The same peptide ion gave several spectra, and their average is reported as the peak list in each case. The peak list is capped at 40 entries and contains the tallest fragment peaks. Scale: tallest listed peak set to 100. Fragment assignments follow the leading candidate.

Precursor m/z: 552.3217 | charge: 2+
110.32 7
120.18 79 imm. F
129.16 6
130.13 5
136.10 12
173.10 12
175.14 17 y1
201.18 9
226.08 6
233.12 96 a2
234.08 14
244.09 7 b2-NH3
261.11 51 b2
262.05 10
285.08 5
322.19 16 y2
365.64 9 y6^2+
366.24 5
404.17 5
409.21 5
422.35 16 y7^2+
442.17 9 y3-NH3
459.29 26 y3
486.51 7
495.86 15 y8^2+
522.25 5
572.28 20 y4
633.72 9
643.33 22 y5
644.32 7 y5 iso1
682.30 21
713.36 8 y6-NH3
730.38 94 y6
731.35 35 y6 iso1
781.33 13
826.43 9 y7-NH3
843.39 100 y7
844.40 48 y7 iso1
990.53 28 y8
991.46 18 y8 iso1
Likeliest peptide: IFLSALHFR
P(correct): 99%
Lower-ranked matches: none
Calculated monoisotopic mass: 1102.6287 Da
Bond coverage: 8 of 8

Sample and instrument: The sample was taken from Zea mays. The fragmentation method was HCD. Low-resolution MS/MS; allow 0.5 m/z on fragment masses.